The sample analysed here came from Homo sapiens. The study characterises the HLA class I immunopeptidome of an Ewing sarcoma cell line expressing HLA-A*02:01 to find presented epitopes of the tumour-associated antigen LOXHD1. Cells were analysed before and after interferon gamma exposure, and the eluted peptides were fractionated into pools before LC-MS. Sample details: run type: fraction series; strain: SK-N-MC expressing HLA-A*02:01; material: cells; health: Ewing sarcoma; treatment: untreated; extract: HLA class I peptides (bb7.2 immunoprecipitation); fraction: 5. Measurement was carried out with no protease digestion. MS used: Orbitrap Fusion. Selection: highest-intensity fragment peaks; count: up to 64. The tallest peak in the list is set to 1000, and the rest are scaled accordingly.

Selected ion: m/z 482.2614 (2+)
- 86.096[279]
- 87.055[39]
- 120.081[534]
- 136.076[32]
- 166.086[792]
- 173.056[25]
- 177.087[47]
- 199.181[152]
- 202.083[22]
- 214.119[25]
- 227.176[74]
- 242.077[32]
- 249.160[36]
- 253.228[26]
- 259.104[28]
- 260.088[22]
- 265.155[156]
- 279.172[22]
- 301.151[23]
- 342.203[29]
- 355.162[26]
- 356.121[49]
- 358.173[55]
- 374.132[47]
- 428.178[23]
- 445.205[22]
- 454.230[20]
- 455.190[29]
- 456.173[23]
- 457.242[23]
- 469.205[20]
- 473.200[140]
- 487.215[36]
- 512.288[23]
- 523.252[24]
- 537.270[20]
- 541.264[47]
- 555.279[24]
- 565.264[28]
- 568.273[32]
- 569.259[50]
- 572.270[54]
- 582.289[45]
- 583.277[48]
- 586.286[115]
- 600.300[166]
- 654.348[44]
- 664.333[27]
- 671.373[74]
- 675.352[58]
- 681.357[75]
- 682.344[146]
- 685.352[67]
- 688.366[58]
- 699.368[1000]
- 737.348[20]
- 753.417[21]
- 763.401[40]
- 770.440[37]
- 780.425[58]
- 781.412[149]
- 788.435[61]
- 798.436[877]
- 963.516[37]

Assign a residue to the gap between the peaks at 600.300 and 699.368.
Gap: 99.068 | Match: valine (V) | Residue mass: 99.068

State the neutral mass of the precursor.
The neutral mass is 962.508 Da, from (m/z − 1.00728) × 2.

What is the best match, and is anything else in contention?
LLDGSNVVF (prob. 0.99)

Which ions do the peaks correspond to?
86.096: imm(L/I)
87.055: imm(N)
120.081: imm(F)
166.086: y1
173.056: DG internal
199.181: a2
202.083: SN internal
214.119: NV internal
227.176: b2
242.077: DGS-H2O internal
259.104: GSN internal
260.088: DGS internal
265.155: y2
301.151: SNV internal
342.203: b3
358.173: GSNV internal
374.132: DGSN internal
582.289: b6-H2O
583.277: b6-NH3
600.300: b6
671.373: a7
681.357: b7-H2O
682.344: b7-NH3
699.368: b7
737.348: y7
770.440: a8
780.425: b8-H2O
781.412: b8-NH3
798.436: b8
963.516: prec

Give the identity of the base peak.
m/z 699.368, ion b7, the first 7 residues (LLDGSNV), charge 1+.

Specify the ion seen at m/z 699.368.
That's b7 at m/z 699.368, in other words the first 7 residues (LLDGSNV), charge 1+.

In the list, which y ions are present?
y1, y2 and y7.

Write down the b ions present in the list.
b2, b3, b6, b7 and b8.